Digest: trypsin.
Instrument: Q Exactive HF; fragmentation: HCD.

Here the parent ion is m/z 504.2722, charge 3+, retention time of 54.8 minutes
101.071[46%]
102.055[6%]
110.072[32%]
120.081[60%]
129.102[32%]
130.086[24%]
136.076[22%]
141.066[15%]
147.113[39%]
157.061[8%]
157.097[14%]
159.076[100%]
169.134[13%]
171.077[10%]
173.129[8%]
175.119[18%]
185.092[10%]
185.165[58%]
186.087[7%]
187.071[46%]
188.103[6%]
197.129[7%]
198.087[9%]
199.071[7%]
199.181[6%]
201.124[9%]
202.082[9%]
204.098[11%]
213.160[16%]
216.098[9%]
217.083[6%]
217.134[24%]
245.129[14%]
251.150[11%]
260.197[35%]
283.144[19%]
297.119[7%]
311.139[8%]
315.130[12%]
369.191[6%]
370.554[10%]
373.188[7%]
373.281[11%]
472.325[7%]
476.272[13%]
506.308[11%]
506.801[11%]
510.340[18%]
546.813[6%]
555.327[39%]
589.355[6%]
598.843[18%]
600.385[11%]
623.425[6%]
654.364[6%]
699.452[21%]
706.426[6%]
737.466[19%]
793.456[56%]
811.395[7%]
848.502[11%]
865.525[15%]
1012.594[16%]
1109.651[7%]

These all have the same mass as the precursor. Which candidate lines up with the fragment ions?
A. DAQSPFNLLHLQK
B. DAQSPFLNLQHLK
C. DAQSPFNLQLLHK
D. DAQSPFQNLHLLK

Answer: D

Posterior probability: 99%
Annotation: 147.113 y1; 260.197 y2; 373.281 y3; 510.340 y4; 623.425 y5; 737.466 y6; 865.525 y7; 1012.594 y8; 506.801 y8++; 1109.651 y9; 555.327 y9++; 598.843 y10++; 187.071 b2; 315.130 b3; 129.102 y1-H2O; 130.086 y1-NH3; 848.502 y7-NH3; 546.813 y9-NH3++; 654.364 y11-NH3++; 297.119 b3-H2O; 159.076 a2; 157.097 internal-SP-CO; 185.092 internal-SP; 188.103 internal-QS-CO; 198.087 internal-QS-H2O; 216.098 internal-QS; 217.134 internal-PF-CO; 245.129 internal-PF; 251.150 internal-LH; 373.188 internal-PFQ; 101.071 immonium Q; 110.072 immonium H; 120.081 immonium F